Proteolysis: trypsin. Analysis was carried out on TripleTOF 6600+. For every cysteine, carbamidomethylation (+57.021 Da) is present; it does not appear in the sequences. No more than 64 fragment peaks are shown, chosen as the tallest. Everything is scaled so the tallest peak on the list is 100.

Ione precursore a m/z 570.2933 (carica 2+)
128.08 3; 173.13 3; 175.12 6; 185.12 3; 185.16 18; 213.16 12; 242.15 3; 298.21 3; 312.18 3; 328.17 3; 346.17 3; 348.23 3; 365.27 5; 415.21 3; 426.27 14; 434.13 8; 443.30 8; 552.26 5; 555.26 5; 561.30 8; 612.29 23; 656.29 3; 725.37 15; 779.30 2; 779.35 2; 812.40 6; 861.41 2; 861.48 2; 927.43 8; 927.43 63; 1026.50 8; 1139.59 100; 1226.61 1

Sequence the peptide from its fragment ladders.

The precursor at m/z 570.2933, charge 2+, has a neutral mass of 1138.572 Da.

y series, read from the C-terminus, starting from water plus a proton (19.018):
y1 175.12: +156.10 = R
y2 312.18: +137.06 = H
y4 555.26: +243.08 = tentatively D + Q, or E + N, order unknown
y5 612.29: +57.03 = G
y6 725.37: +113.08 = L/I
y7 812.40: +87.03 = S
y8 927.43: +115.03 = D
y9 1026.50: +99.07 = V
The last y ion falls 113.08 short of MH+, which corresponds to L/I

Together the steps give LVDSLG(243.08 Da)HR, with each open stretch written as its mass. L stands for leucine or isoleucine, which have the same mass.

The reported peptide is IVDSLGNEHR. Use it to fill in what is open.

243.08 = NE (calculated 243.086)
The peptide's calculated mass is 1138.573 Da.

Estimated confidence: near certain
Peak identities: 175.12 [y_1], 312.18 [y_2], 555.26 [y_4], 612.29 [y_5], 725.37 [y_6], 812.40 [y_7], 927.43 [y_8], 1026.50 [y_9], 185.16 [a_2], 1139.59 [precursor]